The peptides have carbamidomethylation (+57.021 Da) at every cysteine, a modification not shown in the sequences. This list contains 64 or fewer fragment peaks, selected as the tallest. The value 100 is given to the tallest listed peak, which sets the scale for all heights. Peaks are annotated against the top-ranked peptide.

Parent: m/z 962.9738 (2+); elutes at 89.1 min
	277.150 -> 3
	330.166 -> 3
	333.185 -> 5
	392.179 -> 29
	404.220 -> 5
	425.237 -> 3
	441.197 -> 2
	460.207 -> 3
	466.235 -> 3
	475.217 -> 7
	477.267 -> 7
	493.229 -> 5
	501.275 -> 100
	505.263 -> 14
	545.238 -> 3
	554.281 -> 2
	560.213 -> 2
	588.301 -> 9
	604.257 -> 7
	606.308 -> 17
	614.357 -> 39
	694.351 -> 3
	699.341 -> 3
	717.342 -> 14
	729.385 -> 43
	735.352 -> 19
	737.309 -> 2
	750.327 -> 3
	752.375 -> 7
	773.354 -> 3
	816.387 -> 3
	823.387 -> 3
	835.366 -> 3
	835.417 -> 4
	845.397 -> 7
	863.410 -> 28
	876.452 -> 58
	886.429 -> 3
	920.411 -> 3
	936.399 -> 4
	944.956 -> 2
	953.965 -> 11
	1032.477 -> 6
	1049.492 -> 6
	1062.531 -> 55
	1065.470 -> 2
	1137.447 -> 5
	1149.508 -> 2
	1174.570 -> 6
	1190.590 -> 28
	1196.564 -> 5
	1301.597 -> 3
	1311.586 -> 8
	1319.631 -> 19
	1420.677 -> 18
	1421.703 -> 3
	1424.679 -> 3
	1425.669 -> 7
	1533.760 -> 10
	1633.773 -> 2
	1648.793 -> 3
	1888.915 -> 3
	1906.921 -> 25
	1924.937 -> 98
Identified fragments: 333.185 (y3 +GTR), 404.220 (y4 +A), 501.275 (y5 +P), 614.357 (y6 +L), 729.385 (y7 +D), 876.452 (y8 +F), 1062.531 (y9 +W), 1190.590 (y10 +Q), 1319.631 (y11 +E), 1420.677 (y12 +T), 1533.760 (y13 +L), 1648.793 (y14 +D), 277.150 (b2 +YL), 392.179 (b3 +D), 505.263 (b4 +L), 606.308 (b5 +T), 735.352 (b6 +E), 863.410 (b7 +Q), 1049.492 (b8 +W), 1196.564 (b9 +F), 1311.586 (b10 +D), 816.387 (y14-NH3++), 588.301 (b5-H2O), 717.342 (b6-H2O), 845.397 (b7-H2O), 477.267 (a4), 835.417 (a7), 953.965 (p-H2O++), 1924.937 (p), 330.166 (int. DLT)
Best match: YLDLTEQWFDLPAGTR (prob. 99%)
Mods: none; Formula: C89H129N21O27; Share of listed intensity explained: 82%; Cleavages seen: 12 of 15; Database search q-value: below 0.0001; From protein: Complement C4B (Chido/Rodgers blood group) (c4b, A0A8D0CMF4); Location: 1011-1026

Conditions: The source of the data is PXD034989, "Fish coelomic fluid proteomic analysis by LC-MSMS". The peptides result from digestion with trypsin. For these measurements the instrument was timsTOF Pro.